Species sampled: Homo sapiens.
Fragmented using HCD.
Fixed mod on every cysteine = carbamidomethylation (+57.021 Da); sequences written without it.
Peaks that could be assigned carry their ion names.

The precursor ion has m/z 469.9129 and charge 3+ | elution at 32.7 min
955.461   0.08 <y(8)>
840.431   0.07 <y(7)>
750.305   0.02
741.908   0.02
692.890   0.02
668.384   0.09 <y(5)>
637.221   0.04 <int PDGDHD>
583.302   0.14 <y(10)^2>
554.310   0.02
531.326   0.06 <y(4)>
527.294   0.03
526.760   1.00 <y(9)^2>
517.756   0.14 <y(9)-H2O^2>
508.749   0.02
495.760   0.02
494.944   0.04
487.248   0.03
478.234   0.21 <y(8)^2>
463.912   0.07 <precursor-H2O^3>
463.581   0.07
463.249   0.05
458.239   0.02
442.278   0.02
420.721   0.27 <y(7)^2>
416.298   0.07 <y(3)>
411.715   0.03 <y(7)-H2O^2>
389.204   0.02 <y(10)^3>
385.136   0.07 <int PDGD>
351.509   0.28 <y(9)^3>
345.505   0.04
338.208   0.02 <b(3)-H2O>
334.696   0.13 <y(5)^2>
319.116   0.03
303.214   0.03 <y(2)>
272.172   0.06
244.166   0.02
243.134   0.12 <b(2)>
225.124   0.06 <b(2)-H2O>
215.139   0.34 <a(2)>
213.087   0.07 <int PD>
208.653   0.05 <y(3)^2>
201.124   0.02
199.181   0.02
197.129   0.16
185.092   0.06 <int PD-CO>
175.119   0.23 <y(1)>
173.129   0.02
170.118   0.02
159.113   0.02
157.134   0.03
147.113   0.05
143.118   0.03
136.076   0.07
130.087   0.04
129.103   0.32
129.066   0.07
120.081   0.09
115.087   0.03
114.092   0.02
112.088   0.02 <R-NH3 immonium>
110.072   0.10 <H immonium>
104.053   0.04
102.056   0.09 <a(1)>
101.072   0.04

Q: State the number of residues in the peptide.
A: 12 residues.

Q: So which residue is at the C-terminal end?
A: Arginine (R).

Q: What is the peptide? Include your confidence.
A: EILPDGDHDLKR
ID confidence: confident, 99%